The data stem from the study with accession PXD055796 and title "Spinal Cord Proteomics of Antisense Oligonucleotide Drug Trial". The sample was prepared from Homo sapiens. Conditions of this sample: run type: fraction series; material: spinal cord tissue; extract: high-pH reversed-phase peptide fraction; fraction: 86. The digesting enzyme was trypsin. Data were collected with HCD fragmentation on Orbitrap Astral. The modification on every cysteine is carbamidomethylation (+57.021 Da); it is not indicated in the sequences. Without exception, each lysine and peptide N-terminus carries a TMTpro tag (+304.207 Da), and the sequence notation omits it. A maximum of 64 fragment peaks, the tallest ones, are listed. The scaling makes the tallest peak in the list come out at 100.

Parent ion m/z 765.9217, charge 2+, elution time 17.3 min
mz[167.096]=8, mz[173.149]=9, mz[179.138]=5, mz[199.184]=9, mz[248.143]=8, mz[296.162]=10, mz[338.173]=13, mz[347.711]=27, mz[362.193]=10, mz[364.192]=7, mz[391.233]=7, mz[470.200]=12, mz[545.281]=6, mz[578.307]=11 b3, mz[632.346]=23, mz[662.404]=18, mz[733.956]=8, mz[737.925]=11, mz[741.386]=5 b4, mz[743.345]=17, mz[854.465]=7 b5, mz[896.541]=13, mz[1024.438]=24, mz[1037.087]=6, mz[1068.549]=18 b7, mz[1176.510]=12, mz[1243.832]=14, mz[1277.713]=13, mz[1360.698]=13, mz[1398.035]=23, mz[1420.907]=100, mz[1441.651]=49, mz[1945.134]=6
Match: ASDYLVDLIAF 45% or anything else 55%
Measured neutral mass: 1529.829 Da